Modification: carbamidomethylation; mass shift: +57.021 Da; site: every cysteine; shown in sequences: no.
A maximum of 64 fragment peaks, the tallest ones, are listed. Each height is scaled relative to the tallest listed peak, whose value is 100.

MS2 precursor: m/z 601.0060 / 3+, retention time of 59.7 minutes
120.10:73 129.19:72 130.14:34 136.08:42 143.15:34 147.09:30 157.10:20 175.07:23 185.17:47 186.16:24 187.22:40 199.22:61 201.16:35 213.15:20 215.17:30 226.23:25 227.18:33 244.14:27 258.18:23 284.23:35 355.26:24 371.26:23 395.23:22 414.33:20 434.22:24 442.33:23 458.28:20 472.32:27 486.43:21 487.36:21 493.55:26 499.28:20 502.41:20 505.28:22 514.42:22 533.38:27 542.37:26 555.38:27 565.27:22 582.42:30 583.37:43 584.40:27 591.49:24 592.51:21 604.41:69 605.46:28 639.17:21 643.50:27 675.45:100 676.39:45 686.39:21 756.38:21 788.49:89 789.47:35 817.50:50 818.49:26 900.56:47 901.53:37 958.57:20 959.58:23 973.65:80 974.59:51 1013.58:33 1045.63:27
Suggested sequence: TLKDQGISGILAAVDATK, near certain
Modifications: none
Molecular formula: C78H137N21O27
Theoretical neutral mass: 1799.9993 Da
Precursor mass error: -1.7 ppm
Intensity explained: 36%
Bond coverage: 12 of 17
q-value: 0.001
Precursor neutral mass: 1799.996 Da
Order not fixed by the main ion series: T1-L2, K3-D4, Q5-G6, D15-T17
Marked peaks: [(675.45, "y7"), (788.49, "y8"), (129.19, "y1-H2O"), (604.41, "y6"), (900.56, "b9"), (676.39, "y7 M+1"), (187.22, "a2"), (789.47, "y8 M+1"), (1013.58, "b10"), (215.17, "b2"), (147.09, "y1"), (605.46, "y6 M+1"), (1045.63, "y11"), (533.38, "y5"), (643.50, "b6"), (434.22, "y4"), (756.38, "b7"), (458.28, "b4"), (958.57, "y10")]

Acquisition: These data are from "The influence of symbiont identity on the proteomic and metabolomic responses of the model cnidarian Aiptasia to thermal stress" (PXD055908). Sample species: Exaiptasia diaphana. Conditions of this sample: material: host tissue fraction (symbionts removed). enzyme=trypsin. Tandem mass spectra were obtained on Orbitrap Fusion Lumos by means of HCD fragmentation. Low-resolution MS/MS; allow 0.5 m/z on fragment masses.